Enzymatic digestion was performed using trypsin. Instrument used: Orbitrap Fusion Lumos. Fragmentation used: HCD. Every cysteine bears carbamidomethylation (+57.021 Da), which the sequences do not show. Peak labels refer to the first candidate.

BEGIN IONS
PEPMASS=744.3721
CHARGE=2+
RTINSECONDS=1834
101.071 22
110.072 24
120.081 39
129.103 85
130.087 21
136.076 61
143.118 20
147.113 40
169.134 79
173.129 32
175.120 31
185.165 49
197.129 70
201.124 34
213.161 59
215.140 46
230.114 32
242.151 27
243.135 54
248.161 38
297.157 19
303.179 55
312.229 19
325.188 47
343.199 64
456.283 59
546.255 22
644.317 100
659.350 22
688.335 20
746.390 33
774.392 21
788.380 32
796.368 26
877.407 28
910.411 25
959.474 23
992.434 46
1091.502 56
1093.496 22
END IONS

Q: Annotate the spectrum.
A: 147.11 (y1), 248.16 (y2), 877.41 (y7), 992.43 (y8), 1091.50 (y9), 546.26 (y9²⁺), 644.32 (y11²⁺), 201.12 (b2), 129.10 (y1-H2O), 130.09 (y1-NH3), 173.13 (a2), 110.07 (Imm-H), 120.08 (Imm-F)

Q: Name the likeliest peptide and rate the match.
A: LSPVVDTHDFETK
Estimated confidence: almost certain, 99%

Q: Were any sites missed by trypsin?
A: It has none.